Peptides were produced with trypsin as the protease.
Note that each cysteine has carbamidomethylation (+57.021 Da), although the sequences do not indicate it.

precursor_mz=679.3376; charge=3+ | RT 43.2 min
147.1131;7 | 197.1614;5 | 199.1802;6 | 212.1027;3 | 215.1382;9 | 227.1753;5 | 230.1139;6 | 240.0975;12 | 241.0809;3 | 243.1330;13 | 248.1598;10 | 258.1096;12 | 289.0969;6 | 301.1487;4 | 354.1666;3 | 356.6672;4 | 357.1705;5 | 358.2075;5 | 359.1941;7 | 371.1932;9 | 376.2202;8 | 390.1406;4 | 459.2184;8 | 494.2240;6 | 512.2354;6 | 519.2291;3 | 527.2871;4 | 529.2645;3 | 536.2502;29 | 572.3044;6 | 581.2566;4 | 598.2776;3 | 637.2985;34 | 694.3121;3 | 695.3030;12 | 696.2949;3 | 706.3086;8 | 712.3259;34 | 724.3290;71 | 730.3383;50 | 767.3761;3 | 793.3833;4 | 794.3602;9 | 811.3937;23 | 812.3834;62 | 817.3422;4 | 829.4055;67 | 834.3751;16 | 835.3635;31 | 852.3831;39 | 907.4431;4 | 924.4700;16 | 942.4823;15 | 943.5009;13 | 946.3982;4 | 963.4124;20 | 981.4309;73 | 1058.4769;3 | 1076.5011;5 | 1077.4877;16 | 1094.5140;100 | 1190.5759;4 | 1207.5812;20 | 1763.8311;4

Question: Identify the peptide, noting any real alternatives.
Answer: QEIGTSNVILEQSTCQTK
ID confidence: 0.99
Other candidates: nothing close

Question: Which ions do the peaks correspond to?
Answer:
mz,ion
147.1131,y1+
199.1802,internal IL-CO
215.1382,internal EI-CO
227.1753,internal IL
230.1139,a2+
240.0975,b2-H2O+
241.0809,b2-NH3+
243.1330,internal EI
248.1598,y2+
258.1096,b2+
289.0969,internal CQ
301.1487,internal SNV
354.1666,b3-NH3+
358.2075,y3-H2O+
359.1941,y3-NH3+
371.1932,b3+
376.2202,y3+
512.2354,b5-NH3+
519.2291,y4-NH3+
529.2645,b5+
536.2502,y4+
598.2776,b6-H2O+
637.2985,y5+
712.3259,b7-H2O+
724.3290,y6+
730.3383,b7+
811.3937,b8-H2O+
812.3834,b8-NH3+
829.4055,b8+
834.3751,y7-H2O+
835.3635,y7-NH3+
852.3831,y7+
924.4700,b9-H2O+
942.4823,b9+
963.4124,y8-H2O+
981.4309,y8+
1076.5011,y9-H2O+
1077.4877,y9-NH3+
1094.5140,y9+
1190.5759,y10-NH3+

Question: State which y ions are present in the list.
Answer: y1, y2, y3, y4, y5, y6, y7, y8 and y9.

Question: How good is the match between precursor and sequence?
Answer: Calculated m/z: 679.3370; error: +0.9 ppm.